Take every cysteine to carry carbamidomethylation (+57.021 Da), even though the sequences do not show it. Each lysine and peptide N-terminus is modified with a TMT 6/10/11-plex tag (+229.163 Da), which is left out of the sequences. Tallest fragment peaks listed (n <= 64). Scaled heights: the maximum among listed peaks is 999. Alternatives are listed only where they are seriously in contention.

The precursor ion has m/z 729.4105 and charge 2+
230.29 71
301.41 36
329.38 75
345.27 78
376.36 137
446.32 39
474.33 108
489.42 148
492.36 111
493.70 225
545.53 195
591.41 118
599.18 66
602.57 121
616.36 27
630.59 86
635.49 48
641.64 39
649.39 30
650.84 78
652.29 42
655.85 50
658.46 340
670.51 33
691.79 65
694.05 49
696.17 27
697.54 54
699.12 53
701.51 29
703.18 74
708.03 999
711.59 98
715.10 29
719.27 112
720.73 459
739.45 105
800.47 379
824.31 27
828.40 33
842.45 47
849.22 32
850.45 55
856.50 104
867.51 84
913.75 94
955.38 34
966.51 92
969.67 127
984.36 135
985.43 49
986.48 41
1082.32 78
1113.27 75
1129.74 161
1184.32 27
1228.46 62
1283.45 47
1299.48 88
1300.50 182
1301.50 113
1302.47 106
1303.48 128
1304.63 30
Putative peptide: DEALPSLTQVR
Certainty: near certain
PTMs: only the fixed ones
Elemental formula: C60[13C]4H109N16[15N]O21
Precursor mass error: -1.6 ppm
Matched intensity: 27%
Cleavages seen: 5 of 10
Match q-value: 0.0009
Protein match: DNA excision repair protein ERCC-5 (ERCC5, P28715)
Assignments: 345.27 b1 | 446.32 a2 | 474.33 b2 | 545.53 b3 | 616.36 y5 | 630.59 a4 | 658.46 b4 | 720.73 prec-H2O 2+ | 800.47 y7 | 842.45 b6 | 913.75 y8

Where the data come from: Species: Homo sapiens. Experimental condition: run type: fraction series; material: hiPSC-derived pancreatic endocrine cells and adult pancreatic islets (mixed in TMT pool); extract: basic pH reversed-phase peptide fraction. Protein digestion was performed with trypsin. Data were collected with CID fragmentation on Orbitrap Fusion. The fragment scans are low resolution (about ±0.5 m/z).